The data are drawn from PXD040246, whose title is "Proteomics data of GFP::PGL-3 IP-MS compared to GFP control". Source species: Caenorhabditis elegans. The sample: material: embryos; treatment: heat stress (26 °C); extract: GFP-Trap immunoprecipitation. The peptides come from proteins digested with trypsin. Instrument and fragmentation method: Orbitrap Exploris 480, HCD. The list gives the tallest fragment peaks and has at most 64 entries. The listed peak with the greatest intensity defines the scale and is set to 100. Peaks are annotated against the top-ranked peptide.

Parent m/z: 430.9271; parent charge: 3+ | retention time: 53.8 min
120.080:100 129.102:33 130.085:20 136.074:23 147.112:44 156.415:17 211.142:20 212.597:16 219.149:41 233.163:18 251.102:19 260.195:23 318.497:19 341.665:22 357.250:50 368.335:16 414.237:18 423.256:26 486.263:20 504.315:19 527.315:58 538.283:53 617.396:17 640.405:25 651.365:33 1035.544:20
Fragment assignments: 147.112: y1, 260.195: y2, 423.256: y3, 538.283: y4, 651.365: y5, 527.315: b5, 640.405: b6, 129.102: y1-H2O, 130.085: y1-NH3, 211.142: b2-NH3, 136.074: immonium Y
Rank 1: KVAIDLLDYIK 99%
Calculated mass: 1289.7595 Da
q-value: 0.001
Taxon: Caenorhabditis elegans
Measured neutral mass: 1289.759 Da